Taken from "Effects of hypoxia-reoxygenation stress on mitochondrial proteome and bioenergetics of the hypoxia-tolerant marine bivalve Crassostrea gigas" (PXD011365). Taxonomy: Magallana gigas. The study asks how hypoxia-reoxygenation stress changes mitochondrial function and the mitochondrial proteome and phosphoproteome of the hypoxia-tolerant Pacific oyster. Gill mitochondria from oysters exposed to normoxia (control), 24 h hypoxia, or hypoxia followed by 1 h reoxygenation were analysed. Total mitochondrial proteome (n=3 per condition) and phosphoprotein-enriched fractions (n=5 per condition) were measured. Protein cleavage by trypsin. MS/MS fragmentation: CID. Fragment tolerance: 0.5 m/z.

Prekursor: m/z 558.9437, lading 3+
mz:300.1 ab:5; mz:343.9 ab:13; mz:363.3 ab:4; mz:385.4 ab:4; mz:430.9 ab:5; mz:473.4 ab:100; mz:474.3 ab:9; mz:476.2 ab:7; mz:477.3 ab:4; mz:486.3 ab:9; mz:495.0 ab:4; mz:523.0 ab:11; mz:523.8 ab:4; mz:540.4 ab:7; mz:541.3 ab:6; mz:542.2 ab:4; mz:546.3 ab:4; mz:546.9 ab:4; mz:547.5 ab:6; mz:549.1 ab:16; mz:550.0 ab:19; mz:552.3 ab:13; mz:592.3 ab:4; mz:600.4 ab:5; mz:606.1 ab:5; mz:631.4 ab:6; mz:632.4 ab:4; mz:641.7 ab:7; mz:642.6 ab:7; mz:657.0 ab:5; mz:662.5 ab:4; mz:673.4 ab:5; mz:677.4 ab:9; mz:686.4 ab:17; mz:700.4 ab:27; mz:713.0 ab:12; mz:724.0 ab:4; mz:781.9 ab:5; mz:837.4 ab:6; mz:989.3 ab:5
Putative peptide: KYDGYTSC(pam)PLITSR
Chance of being right: 0.40
Peak labels: a6+ 700.4; y6+ 686.4; y6++ 343.9; b8-H2O++ 486.3; y4+ 476.2; b10++ 600.4; b8+ 989.3; b11++ 657.0; y7++ 430.9; y3+ 363.3